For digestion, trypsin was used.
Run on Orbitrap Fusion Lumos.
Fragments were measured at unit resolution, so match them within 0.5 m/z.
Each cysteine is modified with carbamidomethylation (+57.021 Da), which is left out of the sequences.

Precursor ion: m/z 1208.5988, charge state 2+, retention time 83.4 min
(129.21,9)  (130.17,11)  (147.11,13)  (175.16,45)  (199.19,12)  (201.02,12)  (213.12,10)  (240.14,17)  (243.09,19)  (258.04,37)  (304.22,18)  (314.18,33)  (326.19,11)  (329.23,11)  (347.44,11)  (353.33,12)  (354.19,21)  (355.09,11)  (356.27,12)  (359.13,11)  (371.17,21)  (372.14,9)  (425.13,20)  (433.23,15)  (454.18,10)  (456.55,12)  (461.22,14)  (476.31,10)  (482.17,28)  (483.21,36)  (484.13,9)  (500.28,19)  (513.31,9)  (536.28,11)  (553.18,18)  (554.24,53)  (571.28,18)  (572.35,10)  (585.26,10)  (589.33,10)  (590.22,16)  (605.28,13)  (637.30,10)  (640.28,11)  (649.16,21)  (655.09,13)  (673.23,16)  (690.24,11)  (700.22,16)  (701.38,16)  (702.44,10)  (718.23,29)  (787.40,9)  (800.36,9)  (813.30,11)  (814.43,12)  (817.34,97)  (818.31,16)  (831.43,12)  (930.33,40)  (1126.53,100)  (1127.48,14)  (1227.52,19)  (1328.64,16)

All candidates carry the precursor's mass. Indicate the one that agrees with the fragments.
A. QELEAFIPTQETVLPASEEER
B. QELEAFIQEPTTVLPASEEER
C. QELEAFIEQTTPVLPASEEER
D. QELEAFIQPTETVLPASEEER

Choice C, QELEAFIEQTTPVLPASEEER.

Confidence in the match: very strong
Annotation: y1 = 175.16, y2 = 304.22, y3 = 433.23, y5 = 649.16, y7 = 817.34, y8 = 930.33, y10 = 1126.53, y11 = 1227.52, y12 = 1328.64, b2 = 258.04, b3 = 371.17, b4 = 500.28, b5 = 571.28, b6 = 718.23, b7 = 831.43, y7-17 = 800.36, b2-18 = 240.14, b3-17 = 354.19, b4-18 = 482.17, b4-17 = 483.21, b5-18 = 553.18, b5-17 = 554.24, b6-18 = 700.22, b7-18 = 813.30, b7-17 = 814.43, a6 = 690.24, b4-17+i = 484.13, y7+i = 818.31, y10+i = 1127.48